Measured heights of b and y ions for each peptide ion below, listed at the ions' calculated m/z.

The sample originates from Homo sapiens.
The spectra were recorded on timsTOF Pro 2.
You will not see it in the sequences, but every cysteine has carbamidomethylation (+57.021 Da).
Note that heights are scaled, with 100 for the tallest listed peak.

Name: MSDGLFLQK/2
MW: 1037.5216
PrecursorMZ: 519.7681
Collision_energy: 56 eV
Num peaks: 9
219.080 48 b2
275.171 37 y2
388.255 100 y3
391.128 60 b4
535.324 60 y4
648.408 6 y5
705.429 26 y6
820.456 17 y7
907.488 46 y8

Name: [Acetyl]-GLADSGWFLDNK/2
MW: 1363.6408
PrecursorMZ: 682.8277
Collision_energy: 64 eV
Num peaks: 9
213.123 14 b2
261.156 12 y2
284.160 13 b3
376.183 9 y3
486.219 23 b5
489.267 9 y4
876.389 47 b8
989.473 28 b9
1104.500 100 b10

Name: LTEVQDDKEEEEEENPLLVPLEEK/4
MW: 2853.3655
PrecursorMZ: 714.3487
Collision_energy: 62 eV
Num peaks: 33
215.139 10 b2
276.155 42 y2
344.182 40 b3
405.198 77 y3
414.247 28 y7^2
443.250 34 b4
465.232 32 b8^2
518.282 30 y4
519.316 31 y9^2
571.309 32 b5
576.337 21 y10^2
594.275 29 b10^2
615.335 100 y5
686.336 10 b6
705.380 21 y12^2
714.403 41 y6
723.318 20 b12^2
787.839 33 b13^2
801.362 11 b7
827.487 68 y7
852.360 19 b14^2
909.382 34 b15^2
929.457 9 b8
940.571 23 y8
1027.512 20 y17^2
1037.624 31 y9
1058.500 12 b9
1187.543 31 b10
1316.585 28 b11
1445.628 25 b12
1574.670 10 b13
1703.713 17 b14
1817.756 15 b15

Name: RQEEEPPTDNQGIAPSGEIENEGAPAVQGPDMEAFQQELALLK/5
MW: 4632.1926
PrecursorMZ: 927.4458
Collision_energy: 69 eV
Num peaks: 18
373.281 21 y3
414.210 54 b3
444.318 68 y4
484.228 10 b8^2
543.252 31 b4
672.295 90 b5
747.845 19 b13^2
816.919 56 y14^2
942.562 44 y8
967.448 19 b8
1043.038 100 y19^2
1082.475 32 b9
1160.667 18 y10
1324.576 20 b11
1381.598 9 b12
1420.750 19 y12
1565.719 20 b14
1817.910 9 y16

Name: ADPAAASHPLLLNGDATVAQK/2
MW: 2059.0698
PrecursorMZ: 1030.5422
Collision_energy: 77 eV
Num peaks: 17
275.171 80 y2
284.124 62 b3
346.208 95 y3
426.198 93 b5
497.235 57 b6
546.325 64 y5
584.267 27 b7
721.326 54 b8
789.410 11 y8
903.453 42 y9
1044.547 61 b11
1157.631 46 b12
1271.674 37 b13
1339.758 31 y13
1443.723 52 b15
1714.876 76 b18
1785.913 100 b19

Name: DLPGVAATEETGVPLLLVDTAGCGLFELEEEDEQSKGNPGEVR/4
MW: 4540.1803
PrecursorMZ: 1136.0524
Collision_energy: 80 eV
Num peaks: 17
403.230 96 y3
557.304 100 y5
671.347 91 y6
787.358 29 y14^2
854.425 72 b9
943.496 49 y9
1084.516 26 b11
1141.537 36 b12
1200.597 30 y11
1211.545 81 y21^2
1240.056 84 y22^2
1240.606 87 b13
1326.098 77 y24^2
1383.612 33 y25^2
1489.688 13 y27^2
1563.826 49 b16
1815.836 13 y16

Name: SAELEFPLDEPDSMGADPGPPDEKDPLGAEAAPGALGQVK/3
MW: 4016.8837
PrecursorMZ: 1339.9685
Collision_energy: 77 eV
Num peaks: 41
288.119 65 b3
401.203 100 b4
431.261 46 y4
530.246 54 b5
544.345 31 y5
615.382 14 y6
641.362 42 y14^2
672.404 23 y7
677.314 74 b6
689.888 25 y15^2
769.457 54 y8
774.367 5 b7
811.449 19 y17^2
840.494 34 y9
875.970 26 y18^2
887.451 23 b8
911.531 18 y10
1002.478 25 b9
1030.537 33 y21^2
1040.573 6 y11
1107.574 32 y23^2
1111.611 14 y12
1131.520 21 b10
1165.087 28 y24^2
1168.632 9 y13
1281.716 24 y14
1294.637 25 y27^2
1320.568 21 b25^2
1338.153 36 y28^2
1343.600 9 b12
1378.769 27 y15
1444.193 16 y30^2
1454.147 4 b28^2
1493.796 14 y16
1508.714 21 y31^2
1561.673 14 b14
1566.227 20 y32^2
1625.224 19 b32^2
1671.296 21 y34^2
1689.731 12 b16
1804.758 10 b17

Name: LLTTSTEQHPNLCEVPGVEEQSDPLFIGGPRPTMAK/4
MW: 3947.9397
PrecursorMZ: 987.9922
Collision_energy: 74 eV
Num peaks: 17
514.289 60 y10^2
547.291 37 y5
587.824 86 y11^2
692.892 24 y13^2
703.392 31 y6
746.393 71 b7
793.922 100 y15^2
857.466 90 y8
914.488 92 y9
1011.511 37 b9
1027.572 33 y10
1113.565 86 y21^2
1174.640 31 y11
1499.804 69 y14
1586.836 83 y15
1624.764 92 b14
1714.895 24 y16

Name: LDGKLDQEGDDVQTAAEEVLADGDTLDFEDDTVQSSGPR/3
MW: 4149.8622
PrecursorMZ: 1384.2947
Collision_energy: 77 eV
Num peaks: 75
229.118 34 b2
272.172 54 y2
329.193 35 y3
414.235 72 b4
416.220 33 y8^2
416.225 92 y4
450.227 33 b8^2
503.257 50 y5
527.319 41 b5
531.247 28 y10^2
593.765 30 b11^2
595.768 29 y11^2
631.316 100 y6
642.346 51 b6
643.299 54 b12^2
669.302 12 y12^2
707.328 47 b13^2
730.384 30 y7
757.852 25 b14^2
770.404 31 b7
783.358 24 y14^2
793.371 41 b15^2
828.889 36 b16^2
831.432 46 y8
893.411 18 b17^2
899.447 24 b8
919.906 34 y17^2
946.459 63 y9
956.468 10 b9
957.932 44 b18^2
977.419 39 y18^2
1007.466 24 b19^2
1012.938 40 y19^2
1061.486 43 y10
1064.008 26 b20^2
1069.480 49 y20^2
1071.495 19 b10
1099.527 29 b21^2
1119.014 23 y21^2
1157.040 52 b22^2
1183.535 11 y22^2
1185.551 19 b23^2
1186.522 23 b11
1190.528 46 y11
1243.064 13 b24^2
1248.056 17 y23^2
1285.591 23 b12
1319.094 28 y25^2
1337.597 22 y12
1350.130 12 b26^2
1369.617 41 y26^2
1407.644 28 b27^2
1413.649 5 b13
1433.647 5 y27^2
1452.624 37 y13
1481.178 19 b28^2
1483.181 20 y28^2
1514.697 19 b14
1565.708 18 y14
1598.208 38 y30^2
1656.771 27 b16
1660.726 5 b31^2
1666.755 19 y15
1711.250 23 b32^2
1755.269 24 y33^2
1760.784 31 b33^2
1781.782 18 y16
1785.814 5 b17
1824.813 14 b34^2
1838.804 21 y17
1868.329 11 b35^2
1869.325 17 y35^2
1911.845 11 b36^2
1914.856 25 b18
1953.831 20 y18